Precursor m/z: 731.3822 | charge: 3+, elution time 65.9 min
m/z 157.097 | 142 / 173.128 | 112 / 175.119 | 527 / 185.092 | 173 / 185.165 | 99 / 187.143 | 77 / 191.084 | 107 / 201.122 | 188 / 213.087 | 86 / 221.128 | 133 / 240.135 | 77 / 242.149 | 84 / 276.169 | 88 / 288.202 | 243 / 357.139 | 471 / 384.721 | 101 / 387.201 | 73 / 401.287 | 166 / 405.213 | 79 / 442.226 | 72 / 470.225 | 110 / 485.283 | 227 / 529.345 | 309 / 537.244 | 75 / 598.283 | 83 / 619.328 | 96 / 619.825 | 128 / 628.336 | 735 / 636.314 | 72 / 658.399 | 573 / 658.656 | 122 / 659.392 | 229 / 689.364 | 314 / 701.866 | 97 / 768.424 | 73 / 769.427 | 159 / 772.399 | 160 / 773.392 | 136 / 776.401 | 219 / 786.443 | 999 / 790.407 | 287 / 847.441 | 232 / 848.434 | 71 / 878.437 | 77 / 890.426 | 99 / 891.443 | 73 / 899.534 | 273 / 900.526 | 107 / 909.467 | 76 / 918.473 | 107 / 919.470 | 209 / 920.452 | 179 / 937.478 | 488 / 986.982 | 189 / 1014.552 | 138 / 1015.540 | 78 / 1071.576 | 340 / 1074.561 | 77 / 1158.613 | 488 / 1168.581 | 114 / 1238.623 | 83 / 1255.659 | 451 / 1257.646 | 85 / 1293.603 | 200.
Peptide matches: {"FKEQGVTFPSGDIQEQLIR": "almost certain"}
Formula: C98H154N26O31
Monoisotopic mass: 2191.1273 Da
Backbone bonds with an ion: 14 of 18
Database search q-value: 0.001
Protein match: Fatty acid synthase (FASN, P49327)
Protein's organism: Homo sapiens
Measured neutral mass: 2191.125 Da
Ion assignments: 157.097 [internal GV], 173.128 [internal VT-28], 175.119 [y1], 185.092 [internal PS], 201.122 [internal VT], 242.149 [internal IQ], 276.169 [b2], 288.202 [y2], 357.139 [internal PSGD], 384.721 [y6-18^2], 387.201 [b3-18], 401.287 [y3], 405.213 [b3], 470.225 [internal PSGDI], 529.345 [y4], 598.283 [internal PSGDIQ], 619.328 [y11-18^2], 619.825 [y11-17^2], 628.336 [y11^2], 689.364 [b6], 701.866 [y12^2], 768.424 [y6-18], 769.427 [y6-17], 772.399 [b7-18], 773.392 [b7-17], 786.443 [y6], 790.407 [b7], 899.534 [y7], 919.470 [b8-18], 920.452 [b8-17], 937.478 [b8], 1014.552 [y8], 1071.576 [y9], 1158.613 [y10], 1238.623 [y11-17], 1255.659 [y11], 1293.603 [b12]

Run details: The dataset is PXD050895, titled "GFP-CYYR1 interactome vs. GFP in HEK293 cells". Organism of origin: Homo sapiens. Conditions of this sample: strain: HEK293; material: cell lysate; extract: GFP-Trap affinity pull-down. Proteins were cut into peptides with trypsin. Fragmentation was carried out by HCD, with Q Exactive HF-X as the instrument.